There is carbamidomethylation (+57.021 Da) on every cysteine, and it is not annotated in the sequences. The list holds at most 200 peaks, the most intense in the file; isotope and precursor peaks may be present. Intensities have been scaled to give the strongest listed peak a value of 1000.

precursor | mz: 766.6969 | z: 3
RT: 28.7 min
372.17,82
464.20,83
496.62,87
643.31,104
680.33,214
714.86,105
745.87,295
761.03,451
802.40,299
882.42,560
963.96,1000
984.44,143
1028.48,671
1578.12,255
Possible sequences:
1. ELEYCIENKREELENSSR | 90%
Formula: C94H152N28O37S; Explained intensity: 75%; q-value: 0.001; Observed mass: 2297.069 Da; Order not fixed by the main ion series: E1-L2, E7-R18
Interpreted peaks: 745.87 is y12++ | 761.03 is parent-NH3+++ | 802.40 is y13++ | 882.42 is y14++ | 963.96 is y15++ | 1028.48 is y16++

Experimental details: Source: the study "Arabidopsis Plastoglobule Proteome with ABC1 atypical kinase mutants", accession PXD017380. Source species: Arabidopsis thaliana. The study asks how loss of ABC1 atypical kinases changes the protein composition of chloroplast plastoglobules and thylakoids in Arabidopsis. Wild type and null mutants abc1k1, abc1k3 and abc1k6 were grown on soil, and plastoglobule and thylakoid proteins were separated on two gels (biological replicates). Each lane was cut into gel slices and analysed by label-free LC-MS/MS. Sample details: strain: Col-0; time: 2.5 weeks growth; medium: soil, 16 hour photoperiod. The digest was prepared with trypsin. Instrument used: Q Exactive.